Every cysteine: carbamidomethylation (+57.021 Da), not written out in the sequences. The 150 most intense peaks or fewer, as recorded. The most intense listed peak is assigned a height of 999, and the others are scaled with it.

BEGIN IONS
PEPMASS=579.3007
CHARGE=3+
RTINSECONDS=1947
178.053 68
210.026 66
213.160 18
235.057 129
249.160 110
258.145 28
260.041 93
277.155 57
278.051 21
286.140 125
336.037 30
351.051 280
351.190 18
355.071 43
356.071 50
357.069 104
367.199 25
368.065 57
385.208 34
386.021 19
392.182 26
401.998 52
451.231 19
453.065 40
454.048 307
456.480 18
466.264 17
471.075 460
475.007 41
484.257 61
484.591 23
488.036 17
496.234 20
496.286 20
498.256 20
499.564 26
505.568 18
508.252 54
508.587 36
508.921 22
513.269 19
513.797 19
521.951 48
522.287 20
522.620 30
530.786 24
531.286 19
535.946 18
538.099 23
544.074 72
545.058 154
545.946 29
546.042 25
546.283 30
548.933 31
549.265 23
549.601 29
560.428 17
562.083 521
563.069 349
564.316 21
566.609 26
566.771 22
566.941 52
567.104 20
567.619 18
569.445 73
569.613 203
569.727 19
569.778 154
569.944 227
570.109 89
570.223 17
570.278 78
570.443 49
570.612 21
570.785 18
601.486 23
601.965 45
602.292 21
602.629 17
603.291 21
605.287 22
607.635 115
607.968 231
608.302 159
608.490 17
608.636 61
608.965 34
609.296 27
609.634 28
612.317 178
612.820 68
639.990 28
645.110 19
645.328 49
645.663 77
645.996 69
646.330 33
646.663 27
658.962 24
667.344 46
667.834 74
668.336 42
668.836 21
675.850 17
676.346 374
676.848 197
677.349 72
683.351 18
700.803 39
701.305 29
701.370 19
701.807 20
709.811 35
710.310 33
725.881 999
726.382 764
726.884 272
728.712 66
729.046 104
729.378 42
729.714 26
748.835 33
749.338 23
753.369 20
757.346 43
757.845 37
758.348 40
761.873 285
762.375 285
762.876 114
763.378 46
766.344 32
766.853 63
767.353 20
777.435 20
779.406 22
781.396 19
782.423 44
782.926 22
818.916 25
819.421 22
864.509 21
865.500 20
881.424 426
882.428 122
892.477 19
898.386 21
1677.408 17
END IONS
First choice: DGIVQYEGELDTLKR [high]
PTMs: none | Formula: C75H122N20O27 | Monoisotopic mass: 1734.8788 Da | Intensity explained: 31% | Bonds covered: 7 of 14 | Protein match: Translation initiation factor IF-2 (infB, P65133) | Organism: Staphylococcus aureus | Stretches of unproven order: D1-G2, G8-K14
Interpreted peaks:
m/z 258.145: a3
m/z 286.140: b3
m/z 367.199: b4-H2O
m/z 385.208: b4
m/z 466.264: y8 2+
m/z 484.257: y12 3+
m/z 484.591: y12 3+ M+1
m/z 513.269: b5
m/z 521.951: y13 3+
m/z 522.287: y13 3+ M+1
m/z 522.620: y13 3+ M+2
m/z 530.786: y9 2+
m/z 531.286: y9 2+ M+1
m/z 612.317: y10 2+
m/z 612.820: y10 2+ M+1
m/z 667.344: y11-H2O 2+
m/z 667.834: y11-NH3 2+
m/z 668.336: y11-NH3 2+ M+1
m/z 668.836: y11-NH3 2+ M+2
m/z 676.346: y11 2+
m/z 676.848: y11 2+ M+1
m/z 677.349: y11 2+ M+2
m/z 725.881: y12 2+
m/z 726.382: y12 2+ M+1
m/z 726.884: y12 2+ M+2
m/z 781.396: b14 2+
m/z 782.423: y13 2+
m/z 782.926: y13 2+ M+1

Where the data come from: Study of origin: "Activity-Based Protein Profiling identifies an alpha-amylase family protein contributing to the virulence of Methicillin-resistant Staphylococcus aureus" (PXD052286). Species: Staphylococcus aureus. Conditions of this sample: strain: USA300 JE2; material: cells; medium: tryptic soy agar with 100 mM MgCl2; time: 24 h growth; extract: streptavidin enrichment of probe-labelled proteins. Protease used: trypsin. MS/MS on LTQ Orbitrap, fragmentation by CID.